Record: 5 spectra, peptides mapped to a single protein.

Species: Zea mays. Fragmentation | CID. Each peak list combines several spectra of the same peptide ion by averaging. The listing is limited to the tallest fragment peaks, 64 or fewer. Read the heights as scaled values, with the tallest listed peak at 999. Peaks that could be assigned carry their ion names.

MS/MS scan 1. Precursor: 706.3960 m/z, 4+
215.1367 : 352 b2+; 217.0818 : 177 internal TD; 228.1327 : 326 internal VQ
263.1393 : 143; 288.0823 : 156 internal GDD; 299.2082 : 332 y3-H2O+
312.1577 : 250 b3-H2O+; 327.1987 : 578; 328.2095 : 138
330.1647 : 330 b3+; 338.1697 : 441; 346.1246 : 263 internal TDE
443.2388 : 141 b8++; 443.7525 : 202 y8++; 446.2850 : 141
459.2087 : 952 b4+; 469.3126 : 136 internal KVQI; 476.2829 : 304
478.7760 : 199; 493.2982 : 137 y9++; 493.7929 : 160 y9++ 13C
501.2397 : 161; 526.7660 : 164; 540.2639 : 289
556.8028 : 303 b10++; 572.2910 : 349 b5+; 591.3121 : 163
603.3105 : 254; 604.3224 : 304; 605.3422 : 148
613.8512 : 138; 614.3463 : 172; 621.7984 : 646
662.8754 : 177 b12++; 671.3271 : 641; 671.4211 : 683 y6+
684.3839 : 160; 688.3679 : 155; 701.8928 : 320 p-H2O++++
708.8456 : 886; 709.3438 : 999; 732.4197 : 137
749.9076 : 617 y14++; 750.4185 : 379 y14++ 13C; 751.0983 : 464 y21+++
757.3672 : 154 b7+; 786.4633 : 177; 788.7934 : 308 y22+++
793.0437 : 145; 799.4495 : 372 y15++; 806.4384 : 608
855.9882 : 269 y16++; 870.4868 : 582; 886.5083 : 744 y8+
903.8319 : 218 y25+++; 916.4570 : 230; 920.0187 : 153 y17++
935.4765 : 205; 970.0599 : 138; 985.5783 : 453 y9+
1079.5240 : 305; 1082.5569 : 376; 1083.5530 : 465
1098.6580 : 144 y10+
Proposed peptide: LTDEIGQKVQIVGDDLLVTNPTRVAK
Match confidence: almost certain, 99%

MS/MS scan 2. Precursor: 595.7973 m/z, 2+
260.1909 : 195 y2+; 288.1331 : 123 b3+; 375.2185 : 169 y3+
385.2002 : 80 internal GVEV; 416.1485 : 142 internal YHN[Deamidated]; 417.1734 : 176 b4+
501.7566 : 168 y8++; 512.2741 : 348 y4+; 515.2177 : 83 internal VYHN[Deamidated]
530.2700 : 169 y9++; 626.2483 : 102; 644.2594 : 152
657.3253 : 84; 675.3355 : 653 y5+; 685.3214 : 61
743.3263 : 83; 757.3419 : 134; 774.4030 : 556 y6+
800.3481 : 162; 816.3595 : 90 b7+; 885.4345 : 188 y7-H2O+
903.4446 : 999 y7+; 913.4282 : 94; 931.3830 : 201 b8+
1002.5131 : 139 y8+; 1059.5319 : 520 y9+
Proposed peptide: MGVEVYHN[Deamidated]LK
Match confidence: almost certain, 99%

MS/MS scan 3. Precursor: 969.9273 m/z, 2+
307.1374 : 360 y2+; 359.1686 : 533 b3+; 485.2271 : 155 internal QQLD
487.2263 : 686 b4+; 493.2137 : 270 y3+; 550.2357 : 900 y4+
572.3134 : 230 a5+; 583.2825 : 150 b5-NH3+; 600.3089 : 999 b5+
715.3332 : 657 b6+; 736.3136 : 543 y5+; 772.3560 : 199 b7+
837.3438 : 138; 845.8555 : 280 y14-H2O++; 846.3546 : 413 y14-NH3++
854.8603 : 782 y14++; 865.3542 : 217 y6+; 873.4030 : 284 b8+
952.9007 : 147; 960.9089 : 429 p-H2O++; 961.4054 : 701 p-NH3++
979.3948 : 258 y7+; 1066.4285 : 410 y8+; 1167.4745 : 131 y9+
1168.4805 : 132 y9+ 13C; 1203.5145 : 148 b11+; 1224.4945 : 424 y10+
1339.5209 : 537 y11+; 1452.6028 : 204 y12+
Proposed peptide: MVQQLDGTSNEWGWC[Carbamidomethyl]K
Match confidence: almost certain, 99%

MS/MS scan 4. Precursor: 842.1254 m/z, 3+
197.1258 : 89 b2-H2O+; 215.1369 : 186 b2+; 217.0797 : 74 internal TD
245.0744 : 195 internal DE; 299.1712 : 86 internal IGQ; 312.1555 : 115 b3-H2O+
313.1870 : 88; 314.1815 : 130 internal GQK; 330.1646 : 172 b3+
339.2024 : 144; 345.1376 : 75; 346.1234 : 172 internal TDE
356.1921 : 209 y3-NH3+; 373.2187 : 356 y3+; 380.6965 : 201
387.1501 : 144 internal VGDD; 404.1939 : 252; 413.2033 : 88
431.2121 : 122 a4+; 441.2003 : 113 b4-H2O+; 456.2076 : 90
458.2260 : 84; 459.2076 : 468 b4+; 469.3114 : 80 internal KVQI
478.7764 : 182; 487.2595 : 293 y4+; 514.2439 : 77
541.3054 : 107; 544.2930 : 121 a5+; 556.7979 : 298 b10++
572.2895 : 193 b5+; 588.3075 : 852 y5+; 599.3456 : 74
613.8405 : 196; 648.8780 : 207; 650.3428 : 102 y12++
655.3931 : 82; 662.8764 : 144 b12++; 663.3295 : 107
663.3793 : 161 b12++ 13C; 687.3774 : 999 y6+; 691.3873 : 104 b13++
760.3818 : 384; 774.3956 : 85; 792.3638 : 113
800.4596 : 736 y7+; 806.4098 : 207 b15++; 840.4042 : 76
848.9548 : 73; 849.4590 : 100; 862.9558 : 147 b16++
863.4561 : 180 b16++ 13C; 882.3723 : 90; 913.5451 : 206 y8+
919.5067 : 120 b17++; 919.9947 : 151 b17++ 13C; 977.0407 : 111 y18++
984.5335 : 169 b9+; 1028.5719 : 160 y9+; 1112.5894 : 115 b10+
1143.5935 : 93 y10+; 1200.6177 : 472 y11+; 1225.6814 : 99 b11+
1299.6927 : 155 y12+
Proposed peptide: LTDEIGQKVQIVGDDLLVTNPTR
Match confidence: almost certain, 99%

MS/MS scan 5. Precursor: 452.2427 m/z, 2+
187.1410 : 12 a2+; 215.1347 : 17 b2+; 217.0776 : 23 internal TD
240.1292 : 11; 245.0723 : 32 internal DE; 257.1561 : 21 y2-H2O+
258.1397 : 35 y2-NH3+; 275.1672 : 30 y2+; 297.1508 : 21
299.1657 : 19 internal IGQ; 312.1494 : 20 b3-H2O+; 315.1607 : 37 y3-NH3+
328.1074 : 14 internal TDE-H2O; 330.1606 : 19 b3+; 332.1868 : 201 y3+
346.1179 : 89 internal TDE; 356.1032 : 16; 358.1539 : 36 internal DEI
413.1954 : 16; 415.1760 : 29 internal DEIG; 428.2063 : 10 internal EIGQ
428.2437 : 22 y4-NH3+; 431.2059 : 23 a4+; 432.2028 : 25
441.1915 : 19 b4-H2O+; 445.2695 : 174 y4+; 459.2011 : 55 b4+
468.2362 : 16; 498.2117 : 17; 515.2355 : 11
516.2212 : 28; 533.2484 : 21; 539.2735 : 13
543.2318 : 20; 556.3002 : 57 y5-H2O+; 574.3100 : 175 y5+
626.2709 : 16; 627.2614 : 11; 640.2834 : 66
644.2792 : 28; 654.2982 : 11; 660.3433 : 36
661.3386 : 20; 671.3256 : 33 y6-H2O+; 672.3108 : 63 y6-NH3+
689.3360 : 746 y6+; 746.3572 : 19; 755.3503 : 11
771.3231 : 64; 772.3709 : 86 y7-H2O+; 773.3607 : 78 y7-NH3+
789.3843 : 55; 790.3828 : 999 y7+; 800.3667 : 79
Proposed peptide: LTDEIGQK
Match confidence: almost certain, 99%

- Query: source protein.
  Enolase 1 (ENO1, P26301).

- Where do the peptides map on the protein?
  MVQQLDGTSNEWGWCK (94-109), MGVEVYHNLK (190-199), LTDEIGQK (316-323), LTDEIGQKVQIVGDDLLVTNPTR (316-338), LTDEIGQKVQIVGDDLLVTNPTRVAK (316-341).

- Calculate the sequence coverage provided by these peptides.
  A total of 52 of 446 residues (12%).